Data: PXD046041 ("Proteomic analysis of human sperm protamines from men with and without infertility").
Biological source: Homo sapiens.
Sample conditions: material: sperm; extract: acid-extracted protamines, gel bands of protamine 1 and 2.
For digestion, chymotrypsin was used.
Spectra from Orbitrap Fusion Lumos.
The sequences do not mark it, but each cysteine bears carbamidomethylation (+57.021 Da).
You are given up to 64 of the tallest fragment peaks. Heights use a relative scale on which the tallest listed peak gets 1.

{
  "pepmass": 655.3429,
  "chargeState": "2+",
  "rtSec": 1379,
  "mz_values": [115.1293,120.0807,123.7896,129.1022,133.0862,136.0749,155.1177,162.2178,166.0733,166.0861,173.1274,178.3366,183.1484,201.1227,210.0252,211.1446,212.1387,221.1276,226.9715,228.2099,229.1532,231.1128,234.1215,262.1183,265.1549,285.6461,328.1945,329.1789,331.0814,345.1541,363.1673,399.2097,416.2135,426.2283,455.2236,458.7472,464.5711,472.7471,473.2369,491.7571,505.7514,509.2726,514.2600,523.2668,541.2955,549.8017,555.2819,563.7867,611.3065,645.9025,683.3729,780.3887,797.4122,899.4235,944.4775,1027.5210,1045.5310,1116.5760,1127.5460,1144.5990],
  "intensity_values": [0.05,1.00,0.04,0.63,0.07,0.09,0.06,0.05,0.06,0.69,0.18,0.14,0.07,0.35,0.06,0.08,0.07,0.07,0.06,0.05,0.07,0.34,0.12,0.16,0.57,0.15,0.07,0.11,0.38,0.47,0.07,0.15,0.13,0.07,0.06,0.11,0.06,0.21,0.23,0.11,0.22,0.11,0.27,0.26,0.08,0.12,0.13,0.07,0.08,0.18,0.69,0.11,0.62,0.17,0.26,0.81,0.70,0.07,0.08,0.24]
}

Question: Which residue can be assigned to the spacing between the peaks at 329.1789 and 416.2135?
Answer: A gap of 87.0346 fits serine (S), residue mass 87.0320.

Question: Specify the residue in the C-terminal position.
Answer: F, phenylalanine.

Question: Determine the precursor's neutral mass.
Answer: A neutral mass of 1308.671 Da follows from (m/z − 1.00728) × 2.

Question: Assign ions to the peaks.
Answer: 166.0861 is y1 | 265.1549 is y2 | 329.1789 is b3 | 416.2135 is b4 | 473.2369 is b5 | 285.6461 is b6^2+ | 683.3729 is b7 | 797.4122 is b8 | 399.2097 is b8^2+ | 944.4775 is b9 | 472.7471 is b9^2+ | 1045.5310 is b10 | 523.2668 is b10^2+ | 1144.5990 is b11 | 455.2236 is b5-H2O | 780.3887 is b8-NH3 | 1027.5210 is b10-H2O | 514.2600 is b10-H2O^2+ | 173.1274 is int. TV-CO | 183.1484 is int. PI-CO | 201.1227 is int. TV | 211.1446 is int. PI | 234.1215 is int. NF-CO | 262.1183 is int. NF | 345.1541 is int. NFT-H2O | 363.1673 is int. NFT | 120.0807 is immonium F

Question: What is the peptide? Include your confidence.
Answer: KEASGPINFTVF
Confidence in the match: 0.99

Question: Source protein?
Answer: Myosin regulatory light chain 11 (MYL11, Q96A32), residues 72 to 83.